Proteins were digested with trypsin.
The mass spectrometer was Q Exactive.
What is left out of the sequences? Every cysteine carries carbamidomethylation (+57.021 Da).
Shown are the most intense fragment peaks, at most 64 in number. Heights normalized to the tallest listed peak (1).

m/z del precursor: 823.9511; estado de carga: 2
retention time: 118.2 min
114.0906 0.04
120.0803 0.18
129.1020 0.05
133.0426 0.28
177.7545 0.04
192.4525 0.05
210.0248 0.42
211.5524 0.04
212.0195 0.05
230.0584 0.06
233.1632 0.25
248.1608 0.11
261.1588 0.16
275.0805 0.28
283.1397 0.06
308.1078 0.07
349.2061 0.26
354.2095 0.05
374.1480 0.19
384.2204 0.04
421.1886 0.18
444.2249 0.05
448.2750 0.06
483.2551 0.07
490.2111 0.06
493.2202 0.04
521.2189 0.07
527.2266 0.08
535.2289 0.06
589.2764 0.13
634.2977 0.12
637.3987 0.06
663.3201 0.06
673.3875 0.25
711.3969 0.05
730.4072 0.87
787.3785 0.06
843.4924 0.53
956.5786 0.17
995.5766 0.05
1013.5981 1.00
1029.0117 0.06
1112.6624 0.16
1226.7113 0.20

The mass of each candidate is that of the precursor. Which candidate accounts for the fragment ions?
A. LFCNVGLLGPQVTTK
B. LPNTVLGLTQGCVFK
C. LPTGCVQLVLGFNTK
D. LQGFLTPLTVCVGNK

Option A, LFCNVGLLGPQVTTK. The b and y ions that match come to 14 for A, 0 for B, 1 for C and 1 for D.

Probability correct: 99%
Peaks accounted for:
| m/z | ion |
|---|---|
| 248.16 | y2 |
| 349.21 | y3 |
| 448.28 | y4 |
| 673.39 | y6 |
| 730.41 | y7 |
| 843.49 | y8 |
| 956.58 | y9 |
| 1013.60 | y10 |
| 1112.66 | y11 |
| 1226.71 | y12 |
| 261.16 | b2 |
| 421.19 | b3 |
| 535.23 | b4 |
| 634.30 | b5 |
| 129.10 | y1-H2O |
| 995.58 | y10-H2O |
| 787.38 | b7-NH3 |
| 233.16 | a2 |
| 275.08 | internal-CN |
| 283.14 | internal-GPQ |
| 308.11 | internal-FC |
| 374.15 | internal-CNV |
| 384.22 | internal-NVGL |
| 521.22 | internal-FCNV |
| 120.08 | imm(F) |
| 133.04 | imm(C(cam)) |